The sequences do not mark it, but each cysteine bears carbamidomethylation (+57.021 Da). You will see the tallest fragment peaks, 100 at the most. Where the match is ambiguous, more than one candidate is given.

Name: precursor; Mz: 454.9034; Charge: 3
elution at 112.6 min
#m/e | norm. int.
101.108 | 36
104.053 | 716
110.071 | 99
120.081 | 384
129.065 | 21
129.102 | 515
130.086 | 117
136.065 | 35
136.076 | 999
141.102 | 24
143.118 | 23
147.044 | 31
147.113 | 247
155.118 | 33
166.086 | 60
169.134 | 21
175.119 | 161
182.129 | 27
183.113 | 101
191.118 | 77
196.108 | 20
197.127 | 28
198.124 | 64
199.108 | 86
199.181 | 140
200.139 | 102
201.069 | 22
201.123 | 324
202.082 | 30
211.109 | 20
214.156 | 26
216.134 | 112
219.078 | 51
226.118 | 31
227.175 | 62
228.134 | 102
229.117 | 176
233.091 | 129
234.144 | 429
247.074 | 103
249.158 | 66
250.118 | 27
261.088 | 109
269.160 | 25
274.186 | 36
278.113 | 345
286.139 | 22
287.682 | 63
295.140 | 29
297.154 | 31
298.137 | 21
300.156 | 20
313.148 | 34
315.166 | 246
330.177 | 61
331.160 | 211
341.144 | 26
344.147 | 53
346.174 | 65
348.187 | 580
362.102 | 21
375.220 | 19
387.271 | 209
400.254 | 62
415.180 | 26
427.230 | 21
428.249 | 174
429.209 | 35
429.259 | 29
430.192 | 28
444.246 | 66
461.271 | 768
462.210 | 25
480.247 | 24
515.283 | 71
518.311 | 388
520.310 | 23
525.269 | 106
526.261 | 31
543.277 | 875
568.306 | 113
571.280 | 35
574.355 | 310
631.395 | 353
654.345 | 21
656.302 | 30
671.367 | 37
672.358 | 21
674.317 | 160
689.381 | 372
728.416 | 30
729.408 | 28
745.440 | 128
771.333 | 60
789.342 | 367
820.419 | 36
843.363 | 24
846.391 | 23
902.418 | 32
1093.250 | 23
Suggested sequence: KADLDMDLLNSK
Est. probability: 99%
PTMs: none; Monoisotopic mass: 1361.6861 Da; Intensity explained: 64%; Bond coverage: 10 of 11; Measured neutral mass: 1361.688 Da
Fragment annotation: 101.108 is a1, 104.053 is imm(M), 129.102 is y1-H2O, 130.086 is y1-NH3, 147.113 is y1, 166.086 is y3-NH3 2+, 182.129 is b2-H2O, 183.113 is b2-NH3, 199.181 is internal-LL-CO, 200.139 is b2, 201.123 is internal-DL-CO, 202.082 is internal-NS, 216.134 is y2-H2O, 219.078 is internal-DM-CO, 227.175 is internal-LL, 228.134 is internal-LN, 229.117 is internal-DL, 234.144 is y2, 247.074 is internal-DM, 287.682 is y5 2+, 297.154 is b3-H2O, 298.137 is b3-NH3, 300.156 is internal-ADL, 315.166 is b3, 330.177 is y3-H2O, 331.160 is y3-NH3, 344.147 is internal-DLD, 348.187 is y3, 362.102 is internal-DMD, 400.254 is a4, 415.180 is internal-ADLD, 428.249 is b4, 444.246 is y4-NH3, 461.271 is y4, 515.283 is a5, 525.269 is b5-H2O, 543.277 is b5, 574.355 is y5, 656.302 is b6-H2O, 671.367 is y6-H2O, 672.358 is y6-NH3, 674.317 is b6, 689.381 is y6, 771.333 is b7-H2O, 789.342 is b7, 820.419 is y7

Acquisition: Source organism: Homo sapiens. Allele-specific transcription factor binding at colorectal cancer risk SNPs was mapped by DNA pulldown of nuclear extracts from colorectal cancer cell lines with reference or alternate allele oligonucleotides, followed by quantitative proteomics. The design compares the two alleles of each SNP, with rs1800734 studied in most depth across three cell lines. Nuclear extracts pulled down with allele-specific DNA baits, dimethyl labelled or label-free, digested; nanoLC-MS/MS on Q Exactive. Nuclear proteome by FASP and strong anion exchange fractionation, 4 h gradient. Digestion of the proteins employed trypsin. Fragmentation by HCD.